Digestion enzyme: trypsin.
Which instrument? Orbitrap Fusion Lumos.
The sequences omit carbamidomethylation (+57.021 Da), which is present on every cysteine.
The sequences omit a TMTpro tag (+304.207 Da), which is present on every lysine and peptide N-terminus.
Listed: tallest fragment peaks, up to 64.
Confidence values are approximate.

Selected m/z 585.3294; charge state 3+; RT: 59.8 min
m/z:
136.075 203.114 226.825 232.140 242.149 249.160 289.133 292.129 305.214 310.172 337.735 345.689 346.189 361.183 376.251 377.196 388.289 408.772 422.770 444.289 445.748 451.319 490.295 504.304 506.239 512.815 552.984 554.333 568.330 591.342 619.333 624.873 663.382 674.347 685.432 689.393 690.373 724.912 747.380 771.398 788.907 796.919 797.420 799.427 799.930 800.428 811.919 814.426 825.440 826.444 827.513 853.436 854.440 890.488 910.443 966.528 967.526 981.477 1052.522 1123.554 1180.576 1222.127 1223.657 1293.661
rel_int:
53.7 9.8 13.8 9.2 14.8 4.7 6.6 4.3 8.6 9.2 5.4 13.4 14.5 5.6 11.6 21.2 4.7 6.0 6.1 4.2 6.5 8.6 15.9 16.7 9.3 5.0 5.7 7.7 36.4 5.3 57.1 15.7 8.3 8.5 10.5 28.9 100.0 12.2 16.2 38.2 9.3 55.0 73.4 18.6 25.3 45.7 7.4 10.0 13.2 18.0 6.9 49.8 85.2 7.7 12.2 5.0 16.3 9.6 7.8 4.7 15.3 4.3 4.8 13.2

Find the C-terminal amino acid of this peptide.
R, that is, arginine.

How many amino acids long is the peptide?
Length: 13 residues.

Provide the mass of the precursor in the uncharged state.
The value is 1752.966 Da, the product of (m/z − 1.00728) and 3.

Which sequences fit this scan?
RIGAAAYQLEAMR
Match confidence: 99%

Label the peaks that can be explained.
377.196  y3 +AMR
506.239  y4 +E
747.380  y6 +QL
910.443  y7 +Y
981.477  y8 +A
1052.522  y9 +A
1123.554  y10 +A
1180.576  y11 +G
1293.661  y12 +I
422.770  b6(2+)
504.304  b7(2+) +Y
568.330  b8(2+) +Q
624.873  b9(2+) +L
689.393  b10(2+) +E
724.912  b11(2+) +A
289.133  y2-NH3
685.432  b4-NH3
827.513  b6-NH3
242.149  internal IGA
136.075  Y immonium
305.214  intact tag

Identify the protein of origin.
Acyl-coenzyme A dehydrogenase (Bd2174, Q6ML47), residues 428 to 440.

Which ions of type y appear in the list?
y3, y4, y6, y7, y8, y9, y10, y11 and y12.

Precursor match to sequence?
The expected m/z is 585.3283, making the error +1.9 ppm.

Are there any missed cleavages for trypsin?
1, on the C-terminal side of R1.